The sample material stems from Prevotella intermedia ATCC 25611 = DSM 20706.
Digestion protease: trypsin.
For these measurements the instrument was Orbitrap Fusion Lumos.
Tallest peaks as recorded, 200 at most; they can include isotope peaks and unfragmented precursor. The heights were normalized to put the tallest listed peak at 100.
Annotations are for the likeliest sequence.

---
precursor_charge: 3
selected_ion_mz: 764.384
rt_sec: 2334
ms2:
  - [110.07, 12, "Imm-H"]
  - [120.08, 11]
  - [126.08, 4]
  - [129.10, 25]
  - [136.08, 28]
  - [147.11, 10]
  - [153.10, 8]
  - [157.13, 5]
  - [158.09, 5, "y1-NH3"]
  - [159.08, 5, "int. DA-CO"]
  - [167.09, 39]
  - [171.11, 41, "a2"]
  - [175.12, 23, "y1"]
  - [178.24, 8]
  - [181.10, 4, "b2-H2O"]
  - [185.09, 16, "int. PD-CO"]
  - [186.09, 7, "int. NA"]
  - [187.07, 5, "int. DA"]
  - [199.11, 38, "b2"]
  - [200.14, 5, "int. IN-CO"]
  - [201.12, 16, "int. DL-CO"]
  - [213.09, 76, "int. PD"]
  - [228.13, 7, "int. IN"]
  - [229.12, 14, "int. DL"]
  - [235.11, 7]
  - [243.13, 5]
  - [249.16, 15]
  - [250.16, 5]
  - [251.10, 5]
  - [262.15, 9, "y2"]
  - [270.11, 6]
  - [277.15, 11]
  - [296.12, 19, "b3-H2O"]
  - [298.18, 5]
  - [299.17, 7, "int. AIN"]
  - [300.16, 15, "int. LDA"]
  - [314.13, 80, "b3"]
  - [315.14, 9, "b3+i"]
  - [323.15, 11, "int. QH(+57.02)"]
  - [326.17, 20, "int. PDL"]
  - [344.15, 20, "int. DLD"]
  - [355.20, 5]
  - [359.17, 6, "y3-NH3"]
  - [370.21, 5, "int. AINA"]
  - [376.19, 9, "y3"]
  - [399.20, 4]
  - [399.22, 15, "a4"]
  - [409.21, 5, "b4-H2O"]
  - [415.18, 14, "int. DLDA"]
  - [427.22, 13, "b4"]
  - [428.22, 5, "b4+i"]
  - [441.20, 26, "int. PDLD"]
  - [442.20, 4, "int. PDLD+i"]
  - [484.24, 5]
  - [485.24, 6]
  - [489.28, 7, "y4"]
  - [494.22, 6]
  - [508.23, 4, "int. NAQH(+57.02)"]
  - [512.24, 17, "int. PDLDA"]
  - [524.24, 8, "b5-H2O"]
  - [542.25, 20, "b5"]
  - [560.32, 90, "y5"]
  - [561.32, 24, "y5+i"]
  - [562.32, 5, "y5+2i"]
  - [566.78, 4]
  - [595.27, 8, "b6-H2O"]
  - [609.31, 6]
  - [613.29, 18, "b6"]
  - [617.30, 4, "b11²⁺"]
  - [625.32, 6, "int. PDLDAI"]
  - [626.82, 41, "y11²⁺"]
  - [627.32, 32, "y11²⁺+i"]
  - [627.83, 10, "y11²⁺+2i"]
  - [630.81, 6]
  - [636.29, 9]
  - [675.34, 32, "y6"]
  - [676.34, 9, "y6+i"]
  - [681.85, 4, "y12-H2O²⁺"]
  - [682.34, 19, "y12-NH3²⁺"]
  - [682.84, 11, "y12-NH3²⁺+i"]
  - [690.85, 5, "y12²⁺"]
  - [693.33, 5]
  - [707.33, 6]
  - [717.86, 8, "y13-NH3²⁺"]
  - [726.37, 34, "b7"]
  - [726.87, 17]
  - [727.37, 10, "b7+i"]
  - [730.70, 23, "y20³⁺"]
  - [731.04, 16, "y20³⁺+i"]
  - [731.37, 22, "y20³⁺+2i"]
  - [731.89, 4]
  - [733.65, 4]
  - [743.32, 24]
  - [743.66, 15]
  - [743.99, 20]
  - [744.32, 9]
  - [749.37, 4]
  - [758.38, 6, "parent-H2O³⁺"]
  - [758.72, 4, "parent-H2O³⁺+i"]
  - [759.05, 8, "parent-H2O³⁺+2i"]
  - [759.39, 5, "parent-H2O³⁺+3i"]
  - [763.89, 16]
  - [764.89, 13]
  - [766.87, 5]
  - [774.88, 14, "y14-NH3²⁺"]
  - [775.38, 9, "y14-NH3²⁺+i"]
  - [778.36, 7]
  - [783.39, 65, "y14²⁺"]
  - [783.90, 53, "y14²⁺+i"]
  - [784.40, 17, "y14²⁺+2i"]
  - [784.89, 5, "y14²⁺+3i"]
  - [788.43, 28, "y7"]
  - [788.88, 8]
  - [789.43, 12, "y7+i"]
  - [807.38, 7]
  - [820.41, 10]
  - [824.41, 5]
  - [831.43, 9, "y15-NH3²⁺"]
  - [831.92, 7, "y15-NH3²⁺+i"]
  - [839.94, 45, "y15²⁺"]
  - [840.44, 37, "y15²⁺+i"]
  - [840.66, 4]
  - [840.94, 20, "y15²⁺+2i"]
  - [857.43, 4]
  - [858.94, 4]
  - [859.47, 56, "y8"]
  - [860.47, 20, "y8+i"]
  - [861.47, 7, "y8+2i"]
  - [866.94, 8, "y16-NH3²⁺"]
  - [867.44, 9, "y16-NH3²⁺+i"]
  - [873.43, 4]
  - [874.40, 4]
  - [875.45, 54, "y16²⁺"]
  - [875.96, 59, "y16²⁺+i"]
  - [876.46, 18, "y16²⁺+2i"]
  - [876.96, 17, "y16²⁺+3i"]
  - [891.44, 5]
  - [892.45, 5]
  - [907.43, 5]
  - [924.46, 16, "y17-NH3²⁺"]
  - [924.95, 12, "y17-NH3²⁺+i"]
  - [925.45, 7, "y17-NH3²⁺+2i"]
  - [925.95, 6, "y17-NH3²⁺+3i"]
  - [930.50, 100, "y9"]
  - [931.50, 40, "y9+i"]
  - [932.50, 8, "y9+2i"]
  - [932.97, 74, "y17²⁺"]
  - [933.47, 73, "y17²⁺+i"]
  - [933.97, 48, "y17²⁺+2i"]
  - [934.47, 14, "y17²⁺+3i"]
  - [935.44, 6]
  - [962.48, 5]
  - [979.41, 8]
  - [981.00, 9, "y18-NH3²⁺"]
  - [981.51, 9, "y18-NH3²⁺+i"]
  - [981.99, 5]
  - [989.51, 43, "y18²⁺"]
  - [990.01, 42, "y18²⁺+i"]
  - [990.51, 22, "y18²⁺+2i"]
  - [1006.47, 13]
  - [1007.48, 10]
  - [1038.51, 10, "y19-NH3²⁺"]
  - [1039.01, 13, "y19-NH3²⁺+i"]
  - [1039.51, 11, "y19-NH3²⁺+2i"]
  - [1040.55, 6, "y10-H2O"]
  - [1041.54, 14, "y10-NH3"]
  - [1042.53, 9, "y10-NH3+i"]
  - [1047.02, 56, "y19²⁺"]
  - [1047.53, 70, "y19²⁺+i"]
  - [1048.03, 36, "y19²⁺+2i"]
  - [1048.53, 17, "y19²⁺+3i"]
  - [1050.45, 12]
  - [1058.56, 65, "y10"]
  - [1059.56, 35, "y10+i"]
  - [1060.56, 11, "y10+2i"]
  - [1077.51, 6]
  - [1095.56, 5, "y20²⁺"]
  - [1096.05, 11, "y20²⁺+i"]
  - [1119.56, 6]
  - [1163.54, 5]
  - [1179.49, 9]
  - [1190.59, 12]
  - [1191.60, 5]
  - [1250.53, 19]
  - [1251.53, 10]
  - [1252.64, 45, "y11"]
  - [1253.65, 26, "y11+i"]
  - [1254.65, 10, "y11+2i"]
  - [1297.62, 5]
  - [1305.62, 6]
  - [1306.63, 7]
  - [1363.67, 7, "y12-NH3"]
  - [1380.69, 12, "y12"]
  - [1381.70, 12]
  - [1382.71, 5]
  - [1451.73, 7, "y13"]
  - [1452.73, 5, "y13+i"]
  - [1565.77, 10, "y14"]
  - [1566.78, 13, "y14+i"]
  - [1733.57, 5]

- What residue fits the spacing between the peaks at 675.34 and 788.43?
  Between the peaks lies a gap of 113.09, matching leucine or isoleucine (L/I), for which the residue mass is 113.08.

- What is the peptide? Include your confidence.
  1. TPDLDAINAQH(+57.02)QAALDALNSR	highly likely